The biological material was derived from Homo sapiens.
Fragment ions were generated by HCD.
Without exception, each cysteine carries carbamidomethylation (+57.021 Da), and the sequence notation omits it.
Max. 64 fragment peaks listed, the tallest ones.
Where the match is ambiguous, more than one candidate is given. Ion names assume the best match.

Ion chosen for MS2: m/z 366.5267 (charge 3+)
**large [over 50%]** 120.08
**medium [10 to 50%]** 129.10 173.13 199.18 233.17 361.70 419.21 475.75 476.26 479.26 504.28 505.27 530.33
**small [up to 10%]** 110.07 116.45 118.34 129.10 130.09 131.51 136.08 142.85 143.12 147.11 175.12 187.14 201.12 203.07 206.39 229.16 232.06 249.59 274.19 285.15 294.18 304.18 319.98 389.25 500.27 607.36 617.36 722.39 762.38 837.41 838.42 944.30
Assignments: y1 +K = 147.11; y2 +F = 294.18; y4 +GQ = 479.26; y5 +K = 607.36; y5²⁺ = 304.18; y6 +D = 722.39; y6²⁺ = 361.70; y7 +D = 837.41; y7²⁺ = 419.21; y8²⁺ +L = 475.75; y1-H2O = 129.10; y1-NH3 = 130.09; a2 = 233.17; imm. F = 120.08; y7+i = 838.42
Assignment: FLDDKGQFK - 99%
Modifications: none; Matched intensity: 58%; Bonds covered: 7 of 8; Protein: Cytochrome P450 2A7 (CYP2A7, P20853); Residues: 416-424; Taxon: Homo sapiens; Stretches of unproven order: G6-Q7